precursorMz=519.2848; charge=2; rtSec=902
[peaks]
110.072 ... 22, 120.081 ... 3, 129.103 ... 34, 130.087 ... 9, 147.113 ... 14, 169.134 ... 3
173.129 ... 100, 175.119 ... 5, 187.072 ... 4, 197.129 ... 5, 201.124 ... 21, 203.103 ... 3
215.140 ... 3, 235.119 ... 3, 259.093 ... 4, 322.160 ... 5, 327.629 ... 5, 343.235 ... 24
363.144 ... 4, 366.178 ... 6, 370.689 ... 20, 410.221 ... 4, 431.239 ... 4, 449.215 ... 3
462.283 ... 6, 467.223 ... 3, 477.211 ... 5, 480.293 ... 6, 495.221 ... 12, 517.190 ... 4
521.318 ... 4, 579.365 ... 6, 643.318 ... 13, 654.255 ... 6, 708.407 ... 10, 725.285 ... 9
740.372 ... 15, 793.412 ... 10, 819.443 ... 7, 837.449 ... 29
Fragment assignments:
y1 +K: 147.11
y3 +PV: 343.24
y4 +H: 480.29
y5 +V: 579.37
y6 +E: 708.41
y7 +E: 837.45
b2 +SL: 201.12
y1-H2O: 129.10
y1-NH3: 130.09
y4-H2O: 462.28
y7-H2O: 819.44
y7-H2O++: 410.22
a2: 173.13
internal-PV-CO: 169.13
internal-PV: 197.13
internal-HP: 235.12
internal-EE: 259.09
internal-EVH: 366.18
internal-EEVH: 495.22
imm H: 110.07
Matches:
1. SLEEVHPVK - very strong
Modified residues: none; Elemental formula: C46H76N12O15; Error: -0.3 ppm; Backbone bonds with an ion: 6 of 8; Measured neutral mass: 1036.555 Da; Order not shown by the fragments: S1-L2, P7-V8

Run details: Proteins were cut into peptides with trypsin. Precursor fragmentation: HCD.